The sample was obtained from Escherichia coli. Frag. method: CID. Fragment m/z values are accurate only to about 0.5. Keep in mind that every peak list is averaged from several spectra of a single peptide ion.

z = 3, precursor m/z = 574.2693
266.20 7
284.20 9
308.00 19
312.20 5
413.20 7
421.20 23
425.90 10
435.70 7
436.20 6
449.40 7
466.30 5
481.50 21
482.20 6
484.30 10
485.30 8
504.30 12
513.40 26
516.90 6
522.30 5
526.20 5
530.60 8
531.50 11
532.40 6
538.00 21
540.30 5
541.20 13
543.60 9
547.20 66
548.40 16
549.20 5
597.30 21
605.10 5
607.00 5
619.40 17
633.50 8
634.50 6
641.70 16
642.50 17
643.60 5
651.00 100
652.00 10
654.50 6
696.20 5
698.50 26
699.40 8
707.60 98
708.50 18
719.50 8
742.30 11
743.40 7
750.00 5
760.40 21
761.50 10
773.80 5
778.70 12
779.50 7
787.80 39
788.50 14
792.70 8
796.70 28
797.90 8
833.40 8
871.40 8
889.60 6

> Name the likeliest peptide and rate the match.
M[+15.9949]C[+57.0215]IFQHQYLAEHK - 99%

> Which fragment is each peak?
284.20 -> y2 +HK | 413.20 -> y3 +E | 484.30 -> y4 +A | 597.30 -> y5 +L | 760.40 -> y6 +Y | 513.40 -> y8^2 +HQ | 651.00 -> y10^2 +FQ | 707.60 -> y11^2 +I | 308.00 -> b2 +M[+15.9949]C[+57.0215] | 421.20 -> b3 +I | 696.20 -> b5 +FQ | 833.40 -> b6 +H | 481.50 -> b7^2 +Q | 619.40 -> b9^2 +YL | 719.50 -> b11^2 +AE | 698.50 -> y11-H2O^2 | 787.80 -> b12^2 or y12^2 | 761.50 -> y6 13C

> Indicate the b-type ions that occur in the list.
b2, b3, b5, b6, b7, b9 and b11.

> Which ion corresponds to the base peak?
The peak at m/z 651.00 is y10^2: the last 10 residues (FQHQYLAEHK), charge 2+.